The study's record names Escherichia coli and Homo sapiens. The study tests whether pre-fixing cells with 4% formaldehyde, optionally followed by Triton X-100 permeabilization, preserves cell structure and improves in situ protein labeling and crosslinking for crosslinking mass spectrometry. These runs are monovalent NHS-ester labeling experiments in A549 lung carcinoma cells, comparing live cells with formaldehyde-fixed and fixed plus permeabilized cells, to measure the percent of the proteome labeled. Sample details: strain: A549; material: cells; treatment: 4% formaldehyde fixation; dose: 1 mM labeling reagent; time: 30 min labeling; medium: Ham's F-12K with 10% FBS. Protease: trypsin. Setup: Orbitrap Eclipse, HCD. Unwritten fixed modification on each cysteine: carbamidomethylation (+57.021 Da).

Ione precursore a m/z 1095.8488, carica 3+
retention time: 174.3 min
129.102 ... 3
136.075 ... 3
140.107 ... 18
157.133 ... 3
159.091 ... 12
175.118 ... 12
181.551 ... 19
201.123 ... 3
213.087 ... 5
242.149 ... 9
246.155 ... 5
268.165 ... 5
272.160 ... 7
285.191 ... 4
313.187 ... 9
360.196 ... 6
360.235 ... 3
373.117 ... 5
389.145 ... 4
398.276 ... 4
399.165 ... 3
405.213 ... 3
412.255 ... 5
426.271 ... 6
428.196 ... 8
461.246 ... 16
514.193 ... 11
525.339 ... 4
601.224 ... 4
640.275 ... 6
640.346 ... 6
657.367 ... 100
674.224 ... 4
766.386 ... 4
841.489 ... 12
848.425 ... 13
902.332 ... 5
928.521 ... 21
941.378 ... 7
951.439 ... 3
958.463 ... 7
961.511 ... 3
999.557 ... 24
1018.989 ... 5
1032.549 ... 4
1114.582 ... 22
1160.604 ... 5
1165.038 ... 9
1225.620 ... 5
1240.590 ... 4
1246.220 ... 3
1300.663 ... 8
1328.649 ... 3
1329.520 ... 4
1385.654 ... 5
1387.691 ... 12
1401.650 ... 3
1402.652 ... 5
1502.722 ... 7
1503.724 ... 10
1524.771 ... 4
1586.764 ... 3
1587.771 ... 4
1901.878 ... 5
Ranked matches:
1. ALGALVDSCAPGLCPDWDSWDASK(prop)PVTNAR: high, 90%
Error: +0.5 ppm
Explained intensity: 71%
Species: Homo sapiens
Order not fixed by the main ion series: A1-G3, D7-A10, P11-L13, P15-W17, P25-V26
Peak labels:
157.133	a2
159.091	immonium W
175.118	y1
201.123	int(VT)
213.087	int(PD)
242.149	b3
246.155	y2
268.165	int(PGL)
272.160	int(SK(prop))
285.191	a4
313.187	b4
360.196	y3
373.117	int(CPD)
389.145	int(WDS)
398.276	a5
399.165	int(PDW)
426.271	b5
428.196	int(PGLC)
461.246	y4
514.193	int(PDWD)
525.339	b6
601.224	int(PDWDS)
640.275	int(PGLCPD)
640.346	y6-NH3
657.367	y6
841.489	y7
928.521	y8
958.463	b10
999.557	y9
1114.582	y10
1225.620	b13
1300.663	y11
1385.654	b14
1387.691	y12
1502.722	y13
1503.724	y13 M+1